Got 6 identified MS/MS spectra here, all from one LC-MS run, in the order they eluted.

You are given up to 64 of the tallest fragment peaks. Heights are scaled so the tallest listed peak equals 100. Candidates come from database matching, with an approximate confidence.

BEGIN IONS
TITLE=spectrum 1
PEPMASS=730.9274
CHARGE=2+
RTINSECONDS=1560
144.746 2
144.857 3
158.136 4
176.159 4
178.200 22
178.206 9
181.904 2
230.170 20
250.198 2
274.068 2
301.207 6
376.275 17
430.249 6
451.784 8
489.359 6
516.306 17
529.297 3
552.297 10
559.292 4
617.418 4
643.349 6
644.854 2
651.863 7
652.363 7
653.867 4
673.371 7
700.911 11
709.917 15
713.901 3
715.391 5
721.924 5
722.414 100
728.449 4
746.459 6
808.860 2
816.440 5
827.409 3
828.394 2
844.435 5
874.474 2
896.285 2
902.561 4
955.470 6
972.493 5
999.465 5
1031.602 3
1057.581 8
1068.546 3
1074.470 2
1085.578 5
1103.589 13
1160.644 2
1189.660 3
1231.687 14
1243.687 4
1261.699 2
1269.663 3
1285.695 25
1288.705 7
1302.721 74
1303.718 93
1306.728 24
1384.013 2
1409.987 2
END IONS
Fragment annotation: 376.275 = y1, 489.359 = y2, 617.418 = y3, 746.459 = y4, 902.561 = y5, 451.784 = y5(2+), 1031.602 = y6, 516.306 = y6(2+), 1160.644 = y7, 301.207 = b1, 430.249 = b2, 559.292 = b3, 715.391 = b4, 844.435 = b5, 972.493 = b6, 1085.578 = b7, 728.449 = y4-H2O, 827.409 = b5-NH3, 955.470 = b6-NH3, 1068.546 = b7-NH3, 816.440 = a5, 1057.581 = a7, 721.924 = parent-H2O(2+), 722.414 = parent-NH3(2+), 230.170 = whole tag
Best candidate: (tmt)-AEEREQIK(tmt)
Posterior probability: 99%
Alternatives: n/a
Chemical formula: C57[13C]8H111N15[15N]2O20 | Intensity explained: 39% | Observed mass: 1459.840 Da

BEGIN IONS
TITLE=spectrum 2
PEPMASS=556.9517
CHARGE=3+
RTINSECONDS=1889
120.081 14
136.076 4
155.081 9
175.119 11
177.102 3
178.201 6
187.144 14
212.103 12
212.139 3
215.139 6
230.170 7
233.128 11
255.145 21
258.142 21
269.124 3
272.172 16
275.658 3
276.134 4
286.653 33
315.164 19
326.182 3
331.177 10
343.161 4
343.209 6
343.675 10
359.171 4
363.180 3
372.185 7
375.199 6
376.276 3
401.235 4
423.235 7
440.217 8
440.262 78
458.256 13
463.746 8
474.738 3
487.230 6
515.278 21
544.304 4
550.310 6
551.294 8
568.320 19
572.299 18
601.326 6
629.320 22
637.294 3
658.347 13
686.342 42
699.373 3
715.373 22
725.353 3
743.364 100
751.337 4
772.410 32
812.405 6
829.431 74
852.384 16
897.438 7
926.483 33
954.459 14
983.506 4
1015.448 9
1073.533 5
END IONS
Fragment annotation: 175.119 = y1, 272.172 = y2, 343.209 = y3, 440.262 = y4, 568.320 = y5, 772.410 = y7, 829.431 = y8, 926.483 = y9, 463.746 = y9(2+), 983.506 = y10, 401.235 = b3, 458.256 = b4, 515.278 = b5, 572.299 = b6, 629.320 = b7, 686.342 = b8, 743.364 = b9, 897.438 = b11, 954.459 = b12, 255.145 = y2-NH3, 326.182 = y3-NH3, 423.235 = y4-NH3, 551.294 = y5-NH3, 812.405 = y8-NH3, 725.353 = b9-H2O, 544.304 = a6, 601.326 = a7, 658.347 = a8, 715.373 = a9, 155.081 = internal GP, 212.103 = internal GGP, 269.124 = internal GGGP, 276.134 = internal FQ, 359.171 = internal PGGF, 487.230 = internal PGGFQ, 120.081 = imm. F, 230.170 = whole tag
Best candidate: (tmt)-GGGGGGGGGPGGFQPAPR
Posterior probability: 99%
Alternatives: n/a
Chemical formula: C68[13C]4H110N23[15N]O22 | Intensity explained: 75% | Observed mass: 1667.833 Da

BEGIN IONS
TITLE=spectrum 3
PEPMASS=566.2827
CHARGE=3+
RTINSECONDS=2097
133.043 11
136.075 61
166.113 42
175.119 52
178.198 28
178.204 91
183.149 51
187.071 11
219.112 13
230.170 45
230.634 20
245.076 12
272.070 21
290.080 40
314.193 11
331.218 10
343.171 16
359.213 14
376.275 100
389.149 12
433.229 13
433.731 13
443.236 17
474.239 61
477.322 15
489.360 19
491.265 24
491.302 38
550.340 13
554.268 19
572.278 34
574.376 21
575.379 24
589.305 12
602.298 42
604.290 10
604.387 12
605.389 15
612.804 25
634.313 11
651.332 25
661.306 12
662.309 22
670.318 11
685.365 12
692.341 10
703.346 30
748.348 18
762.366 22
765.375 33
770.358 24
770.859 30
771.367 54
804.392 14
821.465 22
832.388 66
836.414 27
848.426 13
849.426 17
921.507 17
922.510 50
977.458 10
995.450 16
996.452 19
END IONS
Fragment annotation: 175.119 = y1, 331.218 = y2, 166.113 = y2(2+), 230.634 = y3(2+), 589.305 = y4, 433.229 = y6(2+), 359.213 = b1, 474.239 = b2, 602.298 = b3, 703.346 = b4, 832.388 = b5, 995.450 = b6, 314.193 = y2-NH3, 443.236 = y3-NH3, 572.278 = y4-NH3, 685.365 = y5-NH3, 848.426 = y6-NH3, 661.306 = y10-NH3(2+), 804.392 = a5, 136.075 = imm. Y, 230.170 = whole tag, 433.731 = y6(2+)+i, 996.452 = b6+i
Best candidate: (tmt)-EDQTEYLEERR
Posterior probability: 99%
Alternatives: n/a
Chemical formula: C68[13C]4H114N19[15N]O27 | Intensity explained: 38% | Observed mass: 1695.826 Da

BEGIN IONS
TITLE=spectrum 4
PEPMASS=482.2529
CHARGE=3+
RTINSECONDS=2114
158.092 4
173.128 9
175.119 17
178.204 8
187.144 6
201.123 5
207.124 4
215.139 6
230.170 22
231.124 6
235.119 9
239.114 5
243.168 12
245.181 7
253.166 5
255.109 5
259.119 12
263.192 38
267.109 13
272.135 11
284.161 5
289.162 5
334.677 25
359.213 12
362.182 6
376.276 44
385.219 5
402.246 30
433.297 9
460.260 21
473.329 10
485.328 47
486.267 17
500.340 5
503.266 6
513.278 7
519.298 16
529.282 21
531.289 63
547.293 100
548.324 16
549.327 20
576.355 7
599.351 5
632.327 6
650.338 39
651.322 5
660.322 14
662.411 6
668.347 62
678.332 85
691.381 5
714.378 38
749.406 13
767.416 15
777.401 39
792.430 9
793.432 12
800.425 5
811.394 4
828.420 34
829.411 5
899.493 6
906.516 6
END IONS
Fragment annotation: 175.119 = y1, 289.162 = y2, 402.246 = y3, 531.289 = y4, 668.347 = y5, 334.677 = y5(2+), 767.416 = y6, 359.213 = b1, 460.260 = b2, 547.293 = b3, 678.332 = b4, 777.401 = b5, 158.092 = y1-NH3, 272.135 = y2-NH3, 385.219 = y3-NH3, 513.278 = y4-H2O, 650.338 = y5-H2O, 651.322 = y5-NH3, 749.406 = y6-H2O, 529.282 = b3-H2O, 660.322 = b4-H2O, 519.298 = a3, 239.114 = internal HE-CO, 267.109 = internal HE, 230.170 = whole tag
Best candidate: (tmt)-ETSMVHELNR
Posterior probability: 99%
Alternatives: n/a
Chemical formula: C57[13C]4H102N17[15N]O20S | Intensity explained: 58% | Observed mass: 1443.737 Da

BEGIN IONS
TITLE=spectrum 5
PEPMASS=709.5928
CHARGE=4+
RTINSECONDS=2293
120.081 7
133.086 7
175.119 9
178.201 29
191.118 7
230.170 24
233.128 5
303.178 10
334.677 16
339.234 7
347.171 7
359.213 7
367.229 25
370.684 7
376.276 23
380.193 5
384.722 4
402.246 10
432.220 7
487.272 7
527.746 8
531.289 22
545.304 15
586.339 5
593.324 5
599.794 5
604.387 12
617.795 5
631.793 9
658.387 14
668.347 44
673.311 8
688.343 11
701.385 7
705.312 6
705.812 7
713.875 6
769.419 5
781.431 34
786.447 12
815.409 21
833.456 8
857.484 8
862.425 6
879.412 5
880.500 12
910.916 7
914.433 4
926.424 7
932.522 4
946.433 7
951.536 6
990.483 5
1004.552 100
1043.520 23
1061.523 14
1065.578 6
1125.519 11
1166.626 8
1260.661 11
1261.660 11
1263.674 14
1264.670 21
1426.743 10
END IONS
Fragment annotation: 175.119 = y1, 303.178 = y2, 402.246 = y3, 531.289 = y4, 668.347 = y5, 334.677 = y5(2+), 781.431 = y6, 880.500 = y7, 951.536 = y8, 1065.578 = y9, 1166.626 = y10, 1426.743 = y12, 713.875 = y12(2+), 367.229 = b1, 593.324 = b3, 370.684 = b4(2+), 926.424 = b6, 527.746 = b7(2+), 1125.519 = b8, 631.793 = b9(2+), 705.312 = b10(2+), 862.425 = b6-CH4SO, 990.483 = b7-CH4SO, 1061.523 = b8-CH4SO, 339.234 = a1, 380.193 = internal IHE, 230.170 = whole tag, 705.812 = b10(2+)+i
Best candidate: (tmt)-HPEM(ox)ADQAHM(ox)PYTNAVIHEVQR
Posterior probability: 99%
Alternatives: n/a
Chemical formula: C118[13C]4H188N35[15N]O38S2 | Intensity explained: 43% | Observed mass: 2834.342 Da
Likely co-fragmented peptide: (tmt)-EQVNDLDK(tmt) (2+, m/z 709.90): 376.276 = y1, 487.272 = b2, 586.339 = b3, 604.387 = y3, 815.409 = b5, 833.456 = y5, 932.522 = y6, 1043.520 = b7

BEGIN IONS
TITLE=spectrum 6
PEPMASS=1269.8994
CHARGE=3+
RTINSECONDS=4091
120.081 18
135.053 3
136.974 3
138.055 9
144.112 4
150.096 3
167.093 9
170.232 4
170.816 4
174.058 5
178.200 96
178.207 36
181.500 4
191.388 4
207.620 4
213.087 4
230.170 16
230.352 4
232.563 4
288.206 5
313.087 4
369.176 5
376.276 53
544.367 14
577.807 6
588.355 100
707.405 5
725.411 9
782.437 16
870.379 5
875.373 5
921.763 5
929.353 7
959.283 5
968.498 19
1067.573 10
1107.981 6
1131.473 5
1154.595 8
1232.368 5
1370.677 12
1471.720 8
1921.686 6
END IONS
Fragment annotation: 376.276 = y1, 588.355 = y3, 725.411 = y4, 782.437 = y5, 968.498 = y7, 1067.573 = y8, 1154.595 = y9, 577.807 = y9(2+), 1370.677 = y11, 1471.720 = y12, 174.058 = b1, 707.405 = y4-H2O, 213.087 = internal PD, 369.176 = internal GPVD, 120.081 = imm. F, 230.170 = whole tag
Best candidate: (ac)-MNGPVDGLC(cam)DHSLSEEGAFMFTSESVGEGHPDK(tmt)
Posterior probability: 90%
Alternatives: n/a
Chemical formula: C158[13C]4H244N41[15N]O58S3 | Intensity explained: 52% | Observed mass: 3806.676 Da

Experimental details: Organism of origin: Mus musculus. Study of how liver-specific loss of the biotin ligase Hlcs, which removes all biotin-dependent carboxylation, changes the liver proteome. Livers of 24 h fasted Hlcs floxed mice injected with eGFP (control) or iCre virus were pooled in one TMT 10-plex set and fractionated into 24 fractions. Sample details: run type: fraction series; material: liver; genotype: Hlcs floxed; time: 24 h fasted; tmt mix: eGFP-injected control and iCre-injected Hlcs liver knockout; fraction: 23. Digestion: trypsin. Instrument and fragmentation method: Orbitrap Fusion Lumos, HCD.